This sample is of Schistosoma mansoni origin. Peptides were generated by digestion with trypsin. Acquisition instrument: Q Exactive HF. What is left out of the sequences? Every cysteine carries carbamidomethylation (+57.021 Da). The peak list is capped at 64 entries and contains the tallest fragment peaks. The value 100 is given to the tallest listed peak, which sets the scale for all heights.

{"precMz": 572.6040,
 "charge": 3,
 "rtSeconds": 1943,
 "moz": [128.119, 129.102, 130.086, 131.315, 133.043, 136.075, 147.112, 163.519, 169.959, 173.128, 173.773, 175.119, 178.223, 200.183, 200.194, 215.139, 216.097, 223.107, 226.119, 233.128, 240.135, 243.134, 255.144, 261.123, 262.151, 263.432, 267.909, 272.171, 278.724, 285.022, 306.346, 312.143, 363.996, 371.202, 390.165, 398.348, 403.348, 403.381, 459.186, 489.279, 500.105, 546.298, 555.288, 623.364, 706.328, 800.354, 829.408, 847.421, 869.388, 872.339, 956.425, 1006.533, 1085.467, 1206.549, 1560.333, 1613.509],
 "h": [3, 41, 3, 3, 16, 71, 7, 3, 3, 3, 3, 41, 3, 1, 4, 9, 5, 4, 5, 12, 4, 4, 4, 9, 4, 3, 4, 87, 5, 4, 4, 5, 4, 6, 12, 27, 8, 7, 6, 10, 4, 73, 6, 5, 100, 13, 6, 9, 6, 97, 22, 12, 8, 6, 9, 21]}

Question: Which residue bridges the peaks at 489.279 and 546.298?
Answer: The residue mass of glycine (G) is 57.021, which matches the gap of 57.019.

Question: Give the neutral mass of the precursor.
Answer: Evaluating 3 × (m/z − 1.00728) gives 1714.790 Da.

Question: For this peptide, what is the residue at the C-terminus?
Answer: Arginine, symbol R.

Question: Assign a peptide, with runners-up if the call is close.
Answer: IEKPYESYCGTNVR
Match probability: 0.99

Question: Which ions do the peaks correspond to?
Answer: 175.12 is y1; 489.28 is y4; 546.30 is y5; 706.33 is y6; 869.39 is y7; 956.43 is y8; 1085.47 is y9; 243.13 is b2; 847.42 is b7; 371.20 is y3-NH3; 829.41 is b7-H2O; 215.14 is a2; 216.10 is int(TN); 233.13 is int(PY-CO); 261.12 is int(PY); 390.17 is int(PYE); 133.04 is C(cam) immonium; 136.08 is Y immonium

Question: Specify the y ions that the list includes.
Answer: y1, y4, y5, y6, y7, y8 and y9.